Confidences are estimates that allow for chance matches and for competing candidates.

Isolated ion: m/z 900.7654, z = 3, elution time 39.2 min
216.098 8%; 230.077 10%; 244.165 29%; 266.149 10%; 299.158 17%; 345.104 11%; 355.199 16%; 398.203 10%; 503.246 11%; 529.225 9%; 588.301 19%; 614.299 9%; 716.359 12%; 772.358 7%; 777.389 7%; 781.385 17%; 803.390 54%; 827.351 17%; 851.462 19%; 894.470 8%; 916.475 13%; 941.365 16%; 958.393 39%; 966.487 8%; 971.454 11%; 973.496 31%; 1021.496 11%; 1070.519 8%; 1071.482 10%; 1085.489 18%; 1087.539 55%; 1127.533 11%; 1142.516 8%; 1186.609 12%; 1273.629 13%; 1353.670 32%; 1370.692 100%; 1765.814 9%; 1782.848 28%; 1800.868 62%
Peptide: ALNDDPSNMLASTPSVNGLSQSQEPK - confident
Modifications: none | Monoisotopic mass: 2699.2708 Da | Mass error: +1.3 ppm | Intensity explained: 68% | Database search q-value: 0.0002
Peak annotations: internal SQ = 216.098; internal ND = 230.077; y2 = 244.165; internal NDD = 345.104; y3-H2O = 355.199; internal PSVN = 398.203; b5 = 529.225; y5 = 588.301; internal PSNMLA = 614.299; y6 = 716.359; y7 = 803.390; b8 = 827.351; y8 = 916.475; b9-NH3 = 941.365; b9 = 958.393; y9 = 973.496; y10-NH3 = 1070.519; b10 = 1071.482; y10 = 1087.539; b11 = 1142.516; y11 = 1186.609; y12 = 1273.629; y13-NH3 = 1353.670; y13 = 1370.692

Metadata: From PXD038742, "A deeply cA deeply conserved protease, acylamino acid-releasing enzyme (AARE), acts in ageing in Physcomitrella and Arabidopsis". Conditions of this sample: organism: Physcomitrella patens. enzyme=trypsin. Instrument for these spectra: Q Exactive.